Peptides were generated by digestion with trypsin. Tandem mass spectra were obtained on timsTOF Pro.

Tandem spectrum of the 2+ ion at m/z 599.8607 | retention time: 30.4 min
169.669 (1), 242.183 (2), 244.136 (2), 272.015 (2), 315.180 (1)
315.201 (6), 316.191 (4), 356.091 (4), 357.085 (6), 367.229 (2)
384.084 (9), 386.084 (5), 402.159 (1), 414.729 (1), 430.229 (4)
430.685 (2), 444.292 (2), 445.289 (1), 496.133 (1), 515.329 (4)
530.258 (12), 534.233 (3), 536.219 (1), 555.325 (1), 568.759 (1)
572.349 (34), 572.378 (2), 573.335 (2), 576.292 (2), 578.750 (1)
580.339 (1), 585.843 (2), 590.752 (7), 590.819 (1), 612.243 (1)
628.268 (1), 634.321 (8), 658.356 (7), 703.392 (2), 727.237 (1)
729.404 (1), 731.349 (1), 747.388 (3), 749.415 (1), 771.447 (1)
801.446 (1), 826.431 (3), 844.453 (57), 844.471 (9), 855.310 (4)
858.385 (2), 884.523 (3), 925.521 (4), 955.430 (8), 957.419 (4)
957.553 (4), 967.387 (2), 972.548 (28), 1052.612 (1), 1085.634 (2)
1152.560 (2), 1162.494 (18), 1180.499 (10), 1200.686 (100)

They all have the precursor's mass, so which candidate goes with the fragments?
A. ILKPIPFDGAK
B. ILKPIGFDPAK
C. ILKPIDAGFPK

B.

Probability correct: 99%
Marked peaks: 315.201 = y3; 430.229 = y4; 634.321 = y6; 844.453 = y8; 972.548 = y9; 1085.634 = y10; 884.523 = b8; 1052.612 = b10; 530.258 = internal PIGFD